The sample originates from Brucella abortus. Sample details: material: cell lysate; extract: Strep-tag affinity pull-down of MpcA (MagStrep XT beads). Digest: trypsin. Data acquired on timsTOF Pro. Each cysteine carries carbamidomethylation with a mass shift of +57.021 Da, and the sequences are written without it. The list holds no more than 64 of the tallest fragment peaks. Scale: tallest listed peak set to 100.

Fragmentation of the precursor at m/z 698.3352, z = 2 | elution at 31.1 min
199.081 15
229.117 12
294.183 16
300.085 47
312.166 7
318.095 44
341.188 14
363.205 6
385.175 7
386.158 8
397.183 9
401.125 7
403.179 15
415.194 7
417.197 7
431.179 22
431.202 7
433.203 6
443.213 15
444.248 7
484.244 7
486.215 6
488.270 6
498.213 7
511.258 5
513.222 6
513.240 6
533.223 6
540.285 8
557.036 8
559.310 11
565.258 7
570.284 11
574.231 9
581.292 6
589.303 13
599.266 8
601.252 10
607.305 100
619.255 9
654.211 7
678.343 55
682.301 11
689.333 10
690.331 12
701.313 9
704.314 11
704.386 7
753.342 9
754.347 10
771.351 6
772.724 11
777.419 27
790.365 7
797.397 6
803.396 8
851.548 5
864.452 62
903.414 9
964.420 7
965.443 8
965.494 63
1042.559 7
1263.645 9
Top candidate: DSDITSVAPESFK
Confidence in the match: 0.99
PTMs: none; Precursor mass error: -0.5 ppm; Bonds covered: 7 of 12; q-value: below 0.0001; From protein: Amino acid ABC transporter, periplasmic amino acid-binding protein (BruAb2_0595, Q578C6); Location: 120-132; Species: Brucella abortus; Measured neutral mass: 1394.656 Da; Order taken from the database: D1-D3, P9-S11, F12-K13
Ions assigned:
607.305: y5
965.494: y9
864.452: y8
678.343: y6
300.085: b3-H2O
318.095: b3
777.419: y7
431.179: b4
294.183: y2
589.303: y5-H2O
229.117: int(DI)
601.252: b6-H2O
689.333: parent-H2O++
619.255: b6
417.197: int(SDIT)
385.175: int(APES)
771.351: b8-H2O
363.205: y3-H2O